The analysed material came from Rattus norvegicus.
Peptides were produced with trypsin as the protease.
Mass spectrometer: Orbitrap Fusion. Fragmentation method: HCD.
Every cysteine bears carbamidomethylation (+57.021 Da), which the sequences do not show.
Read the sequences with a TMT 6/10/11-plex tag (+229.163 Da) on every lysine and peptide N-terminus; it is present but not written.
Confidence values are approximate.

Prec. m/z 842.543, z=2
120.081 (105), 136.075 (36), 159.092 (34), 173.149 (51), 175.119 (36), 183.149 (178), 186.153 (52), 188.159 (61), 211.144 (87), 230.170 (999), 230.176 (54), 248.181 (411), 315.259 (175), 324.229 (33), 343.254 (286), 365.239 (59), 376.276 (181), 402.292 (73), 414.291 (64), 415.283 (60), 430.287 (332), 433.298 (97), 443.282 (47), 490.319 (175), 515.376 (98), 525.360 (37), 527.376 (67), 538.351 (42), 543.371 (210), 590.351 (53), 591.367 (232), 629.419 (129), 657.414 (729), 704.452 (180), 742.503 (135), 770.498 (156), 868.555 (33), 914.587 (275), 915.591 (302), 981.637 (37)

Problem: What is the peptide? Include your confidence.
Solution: {"LSLNIPIITGGK": "very high, 99%"}

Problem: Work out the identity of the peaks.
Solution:
183.149	int. IP-CO
211.144	int. IP
230.170	intact tag
315.259	a1
324.229	int. IPI
343.254	b1
376.276	y1
402.292	a2
430.287	b2
433.298	y2
490.319	y3
515.376	a3
525.360	b3-H2O
543.371	b3
591.367	y4
629.419	a4
657.414	b4
704.452	y5
742.503	a5
770.498	b5
914.587	y7
915.591	y7 isotope

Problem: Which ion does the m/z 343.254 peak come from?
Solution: The ion at m/z 343.254 is b1, corresponding to the first residue (L), charge 1+.

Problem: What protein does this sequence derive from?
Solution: Ras-specific guanine nucleotide-releasing factor 1 (Rasgrf1, P28818), residues 738 to 749.

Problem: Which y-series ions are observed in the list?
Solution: y1, y2, y3, y4, y5 and y7.

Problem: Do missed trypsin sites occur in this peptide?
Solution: There are none.